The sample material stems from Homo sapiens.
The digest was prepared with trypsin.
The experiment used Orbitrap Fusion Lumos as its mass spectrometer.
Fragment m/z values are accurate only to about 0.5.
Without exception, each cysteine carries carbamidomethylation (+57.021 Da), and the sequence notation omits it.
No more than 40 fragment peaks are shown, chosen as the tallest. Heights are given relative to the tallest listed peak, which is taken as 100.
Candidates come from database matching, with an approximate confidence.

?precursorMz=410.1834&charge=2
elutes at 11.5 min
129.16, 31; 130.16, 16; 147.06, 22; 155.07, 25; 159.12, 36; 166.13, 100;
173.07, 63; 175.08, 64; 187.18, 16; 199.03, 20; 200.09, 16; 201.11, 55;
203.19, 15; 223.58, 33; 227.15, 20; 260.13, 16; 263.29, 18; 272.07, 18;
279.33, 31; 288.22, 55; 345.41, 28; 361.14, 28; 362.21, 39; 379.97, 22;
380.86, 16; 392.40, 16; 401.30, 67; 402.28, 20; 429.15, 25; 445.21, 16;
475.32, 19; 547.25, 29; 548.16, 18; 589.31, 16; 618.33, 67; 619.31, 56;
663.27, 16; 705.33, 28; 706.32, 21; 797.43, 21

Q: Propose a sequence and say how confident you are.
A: EASGGDQR, probability 0.85; or PSCGGWR, probability 0.05

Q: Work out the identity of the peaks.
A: 173.07 (a2) | 175.08 (y1) | 201.11 (b2) | 260.13 (a3) | 288.22 (b3) | 401.30 (precursor-H2O²⁺) | 475.32 (y4) | 619.31 (y6)

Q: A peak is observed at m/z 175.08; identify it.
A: Assignment for m/z 175.08: y1, i.e. the last residue (R), charge 1+.

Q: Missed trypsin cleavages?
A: None.

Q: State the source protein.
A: Inactive serine protease 35 (PRSS35, Q8N3Z0), residues 209 to 216.

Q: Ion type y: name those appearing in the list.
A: y1, y4 and y6.